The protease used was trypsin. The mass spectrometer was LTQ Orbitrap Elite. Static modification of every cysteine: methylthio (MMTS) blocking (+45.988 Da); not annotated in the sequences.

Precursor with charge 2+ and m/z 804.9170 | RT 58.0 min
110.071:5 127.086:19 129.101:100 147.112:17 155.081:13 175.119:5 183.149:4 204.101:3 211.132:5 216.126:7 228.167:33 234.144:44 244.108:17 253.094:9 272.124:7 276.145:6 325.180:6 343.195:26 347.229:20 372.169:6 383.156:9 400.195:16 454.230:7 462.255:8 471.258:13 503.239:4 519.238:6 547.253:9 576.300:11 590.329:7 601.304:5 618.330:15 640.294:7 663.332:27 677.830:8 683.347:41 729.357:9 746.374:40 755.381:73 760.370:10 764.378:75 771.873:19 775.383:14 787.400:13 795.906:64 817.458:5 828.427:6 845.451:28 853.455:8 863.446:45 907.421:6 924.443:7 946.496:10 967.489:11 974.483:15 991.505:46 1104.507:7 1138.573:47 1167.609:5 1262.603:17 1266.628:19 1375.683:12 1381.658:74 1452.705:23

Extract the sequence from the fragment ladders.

In neutral form, the 2+ precursor at m/z 804.9170 has a mass of 1607.819 Da.

We read the y series from the C-terminus, starting from water plus a proton (19.018):
y1 147.112: +128.094 = K
y2 234.144: +87.032 = S
y3 347.229: +113.085 = L/I
y4 462.255: +115.026 = D
y5 576.300: +114.045 = N
y6 663.332: +87.032 = S
y7 764.378: +101.046 = T
y8 863.446: +99.068 = V
y9 991.505: +128.059 = Q
y10 1138.573: +147.068 = F
y11 1266.628: +128.055 = Q
y12 1381.658: +115.030 = D
MH+ - last y ion: 227.17 = a gap that could be K + V

b ions read from the N-terminal end; the starting point is a proton (1.007):
b2 228.167: +227.160 = a gap that could be K + V
b3 343.195: +115.028 = D
b4 471.258: +128.063 = Q
b5 618.330: +147.072 = F
b6 746.374: +128.044 = Q
b7 845.451: +99.077 = V
b8 946.496: +101.045 = T
b 1262.603: +316.107 = a gap that this step does not resolve
b 1375.683: +113.080 = L/I
The last b ion falls 215.13 short of MH+ minus water, which corresponds to a gap that could be K + S

Sequence with mass gaps: [227.160 Da]DQFQVTSNDLSK. L = Leu or Ile.

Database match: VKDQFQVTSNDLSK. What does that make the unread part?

227.160: VK, 227.163 by calculation
Calculated mass 1607.816 Da; observed 1607.819 Da.

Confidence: firm, 99%
Annotated peaks:
  147.11 y1
  234.14 y2
  347.23 y3
  462.26 y4
  576.30 y5
  663.33 y6
  764.38 y7
  863.45 y8
  991.51 y9
  1138.57 y10
  1266.63 y11
  1381.66 y12
  755.38 y13 2+
  228.17 b2
  343.20 b3
  471.26 b4
  618.33 b5
  746.37 b6
  845.45 b7
  946.50 b8
  1262.60 b11
  1375.68 b12
  129.10 y1-H2O
  974.48 y9-NH3
  454.23 b4-NH3
  601.30 b5-NH3
  729.36 b6-NH3
  828.43 b7-NH3
  590.33 a5
  817.46 a7
  795.91 p-H2O 2+